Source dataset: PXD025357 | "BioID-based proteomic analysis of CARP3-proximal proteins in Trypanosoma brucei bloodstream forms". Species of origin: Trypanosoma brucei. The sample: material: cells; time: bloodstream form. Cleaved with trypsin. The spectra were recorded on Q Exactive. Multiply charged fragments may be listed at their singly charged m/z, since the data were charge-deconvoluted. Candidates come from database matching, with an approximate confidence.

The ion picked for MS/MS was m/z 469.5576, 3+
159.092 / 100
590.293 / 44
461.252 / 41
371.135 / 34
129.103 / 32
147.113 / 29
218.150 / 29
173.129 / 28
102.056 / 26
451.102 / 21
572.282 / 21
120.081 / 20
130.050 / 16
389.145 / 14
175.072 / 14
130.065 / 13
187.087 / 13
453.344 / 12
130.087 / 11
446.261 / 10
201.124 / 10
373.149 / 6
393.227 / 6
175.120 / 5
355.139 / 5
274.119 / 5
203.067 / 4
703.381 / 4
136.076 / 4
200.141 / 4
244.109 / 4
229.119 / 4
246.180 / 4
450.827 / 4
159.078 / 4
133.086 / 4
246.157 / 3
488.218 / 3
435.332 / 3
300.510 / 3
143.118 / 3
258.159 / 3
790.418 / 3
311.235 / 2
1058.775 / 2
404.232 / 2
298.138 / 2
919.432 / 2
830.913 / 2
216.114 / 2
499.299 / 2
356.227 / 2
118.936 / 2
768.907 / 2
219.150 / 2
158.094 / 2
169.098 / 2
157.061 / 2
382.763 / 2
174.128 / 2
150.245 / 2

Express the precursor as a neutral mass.
The expression (m/z − 1.00728) × 3 evaluates to 1405.651 Da.

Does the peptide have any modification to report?
Nope.

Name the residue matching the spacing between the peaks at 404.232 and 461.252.
The observed gap, 57.020, agrees with the residue mass of glycine (G), 57.021.

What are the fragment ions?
{"147.113": "y1", "218.150": "y2", "404.232": "y3", "461.252": "y4", "590.293": "y5", "703.381": "y6", "790.418": "y7", "203.067": "b2", "389.145": "b3", "488.218": "b4", "129.103": "y1-H2O", "130.087": "y1-NH3", "200.141": "y2-H2O", "201.124": "y2-NH3", "572.282": "y5-H2O", "371.135": "b3-H2O", "175.072": "a2", "216.114": "internal-GW-CO", "229.119": "internal-VE", "244.109": "internal-GW", "274.119": "internal-SW", "355.139": "internal-EGW-H2O", "373.149": "internal-EGW", "102.056": "E immonium", "159.092": "W immonium"}

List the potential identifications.
DSWVESLEGWAK
How sure: 0.99

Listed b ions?
b2, b3 and b4.

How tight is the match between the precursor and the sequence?
m/z (calc) = 469.5577; error = -0.3 ppm.

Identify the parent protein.
Acetyl-CoA carboxylase, putative (Tb08.10K10.720, Q57YR7), residues 1810 to 1821.